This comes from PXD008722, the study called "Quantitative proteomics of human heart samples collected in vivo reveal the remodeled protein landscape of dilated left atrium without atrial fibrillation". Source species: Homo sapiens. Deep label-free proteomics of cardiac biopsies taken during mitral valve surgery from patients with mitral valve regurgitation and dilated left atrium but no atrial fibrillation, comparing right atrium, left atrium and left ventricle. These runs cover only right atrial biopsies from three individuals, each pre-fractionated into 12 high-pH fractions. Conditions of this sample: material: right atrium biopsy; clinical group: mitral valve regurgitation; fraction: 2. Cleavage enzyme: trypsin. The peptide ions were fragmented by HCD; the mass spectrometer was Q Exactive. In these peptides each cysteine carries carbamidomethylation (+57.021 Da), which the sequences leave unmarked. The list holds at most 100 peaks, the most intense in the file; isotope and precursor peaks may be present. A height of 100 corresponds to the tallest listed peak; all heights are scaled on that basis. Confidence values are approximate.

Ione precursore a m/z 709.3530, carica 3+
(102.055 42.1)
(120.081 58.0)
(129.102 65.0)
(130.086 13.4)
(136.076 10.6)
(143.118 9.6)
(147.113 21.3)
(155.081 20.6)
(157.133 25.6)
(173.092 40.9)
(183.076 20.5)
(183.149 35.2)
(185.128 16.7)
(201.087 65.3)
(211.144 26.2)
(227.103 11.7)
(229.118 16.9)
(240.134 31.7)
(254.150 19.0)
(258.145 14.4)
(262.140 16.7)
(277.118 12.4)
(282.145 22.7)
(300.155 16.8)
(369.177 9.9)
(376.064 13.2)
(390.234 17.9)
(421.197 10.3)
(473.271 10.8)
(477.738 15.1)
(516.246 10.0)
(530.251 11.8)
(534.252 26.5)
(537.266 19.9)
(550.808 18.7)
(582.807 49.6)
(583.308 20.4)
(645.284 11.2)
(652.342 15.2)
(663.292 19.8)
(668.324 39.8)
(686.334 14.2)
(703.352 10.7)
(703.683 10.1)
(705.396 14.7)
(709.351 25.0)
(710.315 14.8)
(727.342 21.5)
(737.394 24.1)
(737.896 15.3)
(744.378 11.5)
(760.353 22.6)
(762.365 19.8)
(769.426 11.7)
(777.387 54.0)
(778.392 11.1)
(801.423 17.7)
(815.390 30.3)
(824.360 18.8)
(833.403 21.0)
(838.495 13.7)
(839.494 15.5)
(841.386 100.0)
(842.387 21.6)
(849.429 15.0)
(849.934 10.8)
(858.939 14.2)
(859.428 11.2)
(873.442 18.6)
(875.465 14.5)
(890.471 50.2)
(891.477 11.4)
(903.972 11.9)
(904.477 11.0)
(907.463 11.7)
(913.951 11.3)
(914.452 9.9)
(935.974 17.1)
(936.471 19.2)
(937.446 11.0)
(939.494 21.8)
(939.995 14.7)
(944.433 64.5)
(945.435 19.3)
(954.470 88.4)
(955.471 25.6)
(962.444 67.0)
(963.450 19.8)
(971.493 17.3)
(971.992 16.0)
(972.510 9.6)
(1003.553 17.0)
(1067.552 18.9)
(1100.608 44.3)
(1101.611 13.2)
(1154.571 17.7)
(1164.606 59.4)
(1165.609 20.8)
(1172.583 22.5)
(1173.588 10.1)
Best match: EAVEKEFEPLLNW[+3.9949]M[+15.9949]KDK
P(correct): 0.90
PTMs: oxidation to kynurenine on W13 and oxidation on M14
Molecular formula: C95H148N22O31S
Theoretical neutral mass: 2125.0402 Da
Precursor error: -1.4 ppm
Backbone bonds with an ion: 14 of 16
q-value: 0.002
Source protein: Endoplasmin (HSP90B1, P14625)
Position in protein: 609-625
Taxon: Homo sapiens
Neutral mass: 2125.037 Da
Labelled peaks: 102.055 = a1, 120.081 = immonium F, 129.102 = y1-H2O, 130.086 = y1-NH3, 147.113 = y1, 173.092 = a2, 183.076 = b2-H2O, 183.149 = int. PL-CO, 201.087 = b2, 211.144 = int. PL, 227.103 = int. EP, 229.118 = int. VE, 240.134 = int. EK-H2O, 258.145 = int. EK, 262.140 = y2, 277.118 = int. EF, 282.145 = b3-H2O, 300.155 = b3, 390.234 = y3, 421.197 = y6++, 473.271 = y4-CH4SO, 477.738 = y7++, 530.251 = b9++, 534.252 = int. EKEF, 537.266 = y4, 550.808 = y9-CH4SO++, 582.807 = y9++, 583.308 = y9++ isotope, 668.324 = b6-H2O, 686.334 = b6, 703.352 = precursor-H2O+++, 703.683 = precursor-H2O+++ isotope, 709.351 = precursor+++, 727.342 = y5, 777.387 = y6-CH4SO, 778.392 = y6-CH4SO isotope, 815.390 = b7-H2O, 824.360 = y6-NH3, 833.403 = b7, 841.386 = y6, 842.387 = y6 isotope, 849.429 = y13++, 849.934 = y13++ isotope, 890.471 = y7-CH4SO, 891.477 = y7-CH4SO isotope, 913.951 = y14++, 914.452 = y14++ isotope, 937.446 = y7-NH3, 944.433 = b8-H2O, 945.435 = b8-H2O isotope, 954.470 = y7, 955.471 = y7 isotope, 962.444 = b8, 963.450 = b8 isotope, 1003.553 = y8-CH4SO, 1067.552 = y8, 1100.608 = y9-CH4SO, 1101.611 = y9-CH4SO isotope, 1154.571 = b10-H2O, 1164.606 = y9, 1165.609 = y9 isotope, 1172.583 = b10, 1173.588 = b10 isotope